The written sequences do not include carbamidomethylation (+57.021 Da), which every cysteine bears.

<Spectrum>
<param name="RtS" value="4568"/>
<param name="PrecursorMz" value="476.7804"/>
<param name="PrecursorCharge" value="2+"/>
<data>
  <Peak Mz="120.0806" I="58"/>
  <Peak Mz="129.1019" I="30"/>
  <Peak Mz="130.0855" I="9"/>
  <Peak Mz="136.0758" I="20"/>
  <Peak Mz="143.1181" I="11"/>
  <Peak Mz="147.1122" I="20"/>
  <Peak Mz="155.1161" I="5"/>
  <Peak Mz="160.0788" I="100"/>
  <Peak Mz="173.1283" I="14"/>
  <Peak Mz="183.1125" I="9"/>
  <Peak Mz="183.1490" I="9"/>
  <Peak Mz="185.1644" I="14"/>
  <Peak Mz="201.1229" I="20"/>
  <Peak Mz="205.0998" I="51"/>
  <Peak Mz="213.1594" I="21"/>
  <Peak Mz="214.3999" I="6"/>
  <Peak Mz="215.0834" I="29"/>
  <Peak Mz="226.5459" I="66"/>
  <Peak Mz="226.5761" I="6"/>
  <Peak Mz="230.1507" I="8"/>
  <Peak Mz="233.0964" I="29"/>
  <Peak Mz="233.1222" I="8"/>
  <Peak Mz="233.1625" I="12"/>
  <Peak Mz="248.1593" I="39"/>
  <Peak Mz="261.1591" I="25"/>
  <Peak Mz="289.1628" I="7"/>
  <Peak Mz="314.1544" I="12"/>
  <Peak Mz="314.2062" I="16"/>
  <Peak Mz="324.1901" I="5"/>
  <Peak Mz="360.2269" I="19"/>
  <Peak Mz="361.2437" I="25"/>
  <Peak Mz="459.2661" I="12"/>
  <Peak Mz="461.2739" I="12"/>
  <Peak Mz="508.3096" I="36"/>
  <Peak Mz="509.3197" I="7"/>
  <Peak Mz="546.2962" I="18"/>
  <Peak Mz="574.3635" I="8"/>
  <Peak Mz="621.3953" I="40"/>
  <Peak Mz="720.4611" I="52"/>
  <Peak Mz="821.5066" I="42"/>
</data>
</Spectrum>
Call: MTVLFLTK, probability 99%
Modifications: none
Precursor error: -0.1 ppm
Share of listed intensity explained: 69%
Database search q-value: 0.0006
From protein: Hydroxyacid dehydrogenase (CBS1_01925, A0ABX5QQI4)
Species: Fervidobacterium changbaicum
Precursor neutral mass: 951.546 Da
Residues the ladder does not order: none
Identified fragments:
mz,ion
120.0806,imm. F
129.1019,y1-H2O
130.0855,y1-NH3
147.1122,y1
173.1283,int. TV-CO
183.1125,int. TV-H2O
185.1644,int. VL-CO
201.1229,int. TV
205.0998,a2
213.1594,int. VL
215.0834,b2-H2O
230.1507,y2-H2O
233.0964,b2
233.1625,int. LF-CO
248.1593,y2
261.1591,int. LF
314.1544,b3-H2O
314.2062,int. TVL
360.2269,int. VLF
361.2437,y3
461.2739,int. TVLF
508.3096,y4
621.3953,y5
720.4611,y6
821.5066,y7

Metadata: Sample organism: Fervidobacterium changbaicum. Comparative shotgun proteomics of the thermophilic bacterium Fervidobacterium changbaicum CBS-1 grown anaerobically on chicken feather or glucose as sole carbon source. Cellular proteome and exoproteome were analysed to find enzymes involved in feather keratin degradation. Enzyme: trypsin. Acquisition was done on Orbitrap Exploris 480.